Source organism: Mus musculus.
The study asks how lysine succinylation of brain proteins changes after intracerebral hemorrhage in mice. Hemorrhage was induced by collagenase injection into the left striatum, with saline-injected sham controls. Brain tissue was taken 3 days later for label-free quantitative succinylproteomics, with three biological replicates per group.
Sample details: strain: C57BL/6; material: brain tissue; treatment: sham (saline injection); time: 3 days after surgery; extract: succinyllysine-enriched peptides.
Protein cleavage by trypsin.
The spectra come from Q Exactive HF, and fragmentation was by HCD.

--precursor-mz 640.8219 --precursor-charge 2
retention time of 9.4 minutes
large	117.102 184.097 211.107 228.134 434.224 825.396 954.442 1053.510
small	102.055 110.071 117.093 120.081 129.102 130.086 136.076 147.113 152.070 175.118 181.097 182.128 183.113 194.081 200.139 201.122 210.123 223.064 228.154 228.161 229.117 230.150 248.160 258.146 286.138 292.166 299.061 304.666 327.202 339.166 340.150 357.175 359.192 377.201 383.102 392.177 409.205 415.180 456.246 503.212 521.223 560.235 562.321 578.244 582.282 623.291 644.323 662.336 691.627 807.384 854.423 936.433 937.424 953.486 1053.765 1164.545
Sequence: VQVEYK[Succinyl]GETK
Confidence: confident
PTMs: succinylation on K6 | Elemental formula: C56H89N13O21 | Monoisotopic mass: 1279.6296 Da | Intensity explained: 72% | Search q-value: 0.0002 | Organism: Mus musculus | Measured neutral mass: 1279.629 Da | Residues whose order the peaks leave open: V1-Q2
Peak annotations: [(228.134, "b(2)"), (211.107, "b(2)-NH3"), (1053.510, "y(8)"), (434.224, "y(4)"), (954.442, "y(7)"), (825.396, "y(6)"), (200.139, "a(2)"), (248.160, "y(2)"), (129.102, "y(1)-H2O"), (662.336, "y(5)"), (327.202, "b(3)"), (147.113, "y(1)"), (136.076, "Y immonium"), (582.282, "y(9)-H2O++"), (936.433, "y(7)-H2O"), (130.086, "y(1)-NH3"), (1164.545, "y(9)-NH3"), (201.122, "VE-CO internal"), (503.212, "EYK[Succinyl]-H2O internal"), (229.117, "VE internal"), (578.244, "EYK[Succinyl]G internal"), (415.180, "K[Succinyl]GE internal"), (102.055, "E immonium"), (377.201, "y(3)"), (521.223, "EYK[Succinyl] internal"), (359.192, "y(3)-H2O"), (456.246, "b(4)"), (644.323, "y(5)-H2O"), (286.138, "K[Succinyl]G internal"), (210.123, "b(2)-H2O"), (258.146, "K[Succinyl]G-CO internal"), (807.384, "y(6)-H2O"), (230.150, "y(2)-H2O"), (357.175, "QVE internal"), (339.166, "QVE-H2O internal")]